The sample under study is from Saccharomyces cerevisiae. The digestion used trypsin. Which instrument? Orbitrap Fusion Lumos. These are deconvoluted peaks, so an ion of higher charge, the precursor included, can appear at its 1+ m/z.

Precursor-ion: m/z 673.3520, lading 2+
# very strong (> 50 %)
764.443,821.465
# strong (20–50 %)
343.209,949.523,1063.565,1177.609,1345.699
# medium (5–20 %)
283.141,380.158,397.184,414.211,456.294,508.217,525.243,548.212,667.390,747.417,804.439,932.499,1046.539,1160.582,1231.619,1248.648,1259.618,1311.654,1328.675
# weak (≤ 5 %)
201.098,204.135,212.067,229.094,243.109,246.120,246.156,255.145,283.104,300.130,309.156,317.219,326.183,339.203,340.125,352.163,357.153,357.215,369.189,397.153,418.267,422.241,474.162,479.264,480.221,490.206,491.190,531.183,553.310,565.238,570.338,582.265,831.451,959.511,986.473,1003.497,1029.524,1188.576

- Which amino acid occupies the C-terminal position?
  That is arginine (R).

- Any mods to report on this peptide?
  Negative.

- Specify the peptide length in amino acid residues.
  13 residues long.

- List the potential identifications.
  {"PANNQGPPNLPAR": 0.99}

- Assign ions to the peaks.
  246.16 is y2; 343.21 is y3; 456.29 is y4; 570.34 is y5; 667.39 is y6; 764.44 is y7; 821.47 is y8; 949.52 is y9; 1063.57 is y10; 1177.61 is y11; 1248.65 is y12; 283.14 is b3; 397.18 is b4; 525.24 is b5; 582.27 is b6; 1003.50 is b10; 326.18 is y3-NH3; 553.31 is y5-NH3; 747.42 is y7-NH3; 804.44 is y8-NH3; 932.50 is y9-NH3; 1046.54 is y10-NH3; 1160.58 is y11-NH3; 1231.62 is y12-NH3; 380.16 is b4-NH3; 508.22 is b5-NH3; 565.24 is b6-NH3; 986.47 is b10-NH3; 255.15 is a3; 369.19 is a4; 1345.70 is precursor; 201.10 is int(NN-CO); 229.09 is int(NN); 243.11 is int(NQ); 300.13 is int(ANN); 309.16 is int(PPN); 357.15 is int(NNQ); 422.24 is int(PPNL)